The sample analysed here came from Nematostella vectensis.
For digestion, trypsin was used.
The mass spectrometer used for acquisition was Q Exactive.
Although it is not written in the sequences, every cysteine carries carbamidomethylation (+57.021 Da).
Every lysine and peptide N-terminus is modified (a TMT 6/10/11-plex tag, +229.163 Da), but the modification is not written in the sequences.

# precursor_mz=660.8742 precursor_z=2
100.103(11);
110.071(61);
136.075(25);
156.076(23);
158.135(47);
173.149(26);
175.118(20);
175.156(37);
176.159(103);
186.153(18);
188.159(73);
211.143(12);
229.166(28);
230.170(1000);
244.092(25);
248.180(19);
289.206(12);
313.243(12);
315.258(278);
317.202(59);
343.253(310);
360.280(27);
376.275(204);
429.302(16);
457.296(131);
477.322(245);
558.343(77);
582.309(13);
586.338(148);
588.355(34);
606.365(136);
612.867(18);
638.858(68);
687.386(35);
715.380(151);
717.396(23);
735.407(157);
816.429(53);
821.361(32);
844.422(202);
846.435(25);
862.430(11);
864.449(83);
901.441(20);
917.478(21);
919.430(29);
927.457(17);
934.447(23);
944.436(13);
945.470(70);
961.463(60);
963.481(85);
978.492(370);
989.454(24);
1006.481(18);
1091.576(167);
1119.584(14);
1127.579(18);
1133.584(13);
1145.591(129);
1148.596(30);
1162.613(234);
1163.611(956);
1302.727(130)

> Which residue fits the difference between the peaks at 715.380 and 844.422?
The separation is 129.042, consistent with glutamate (E) at residue mass 129.043.

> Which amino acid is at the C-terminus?
K, that is, lysine.

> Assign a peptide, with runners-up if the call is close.
INEEETK 0.99

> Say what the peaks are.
[(230.17, "intact tag"), (978.49, "y6"), (343.25, "b1"), (315.26, "a1"), (477.32, "y2"), (376.28, "y1"), (844.42, "b5"), (735.41, "y4"), (715.38, "b4"), (586.34, "b3"), (606.37, "y3"), (457.30, "b2"), (864.45, "y5"), (558.34, "a3"), (945.47, "b6"), (961.46, "y6-NH3"), (816.43, "a5"), (687.39, "a4"), (588.36, "y3-H2O"), (846.44, "y5-H2O"), (244.09, "int NE"), (717.40, "y4-H2O"), (917.48, "a6"), (927.46, "b6-H2O"), (429.30, "a2")]

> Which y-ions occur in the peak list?
y1, y2, y3, y4, y5 and y6.

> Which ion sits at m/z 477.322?
The peak at m/z 477.322 is assigned to y2, which represents the last 2 residues (TK), charge 1+.

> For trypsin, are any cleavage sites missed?
No missed cleavages.

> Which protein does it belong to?
Proteasome subunit alpha type-4 (NEMVEDRAFT_v1g148426, A7T700), residues 135 to 141.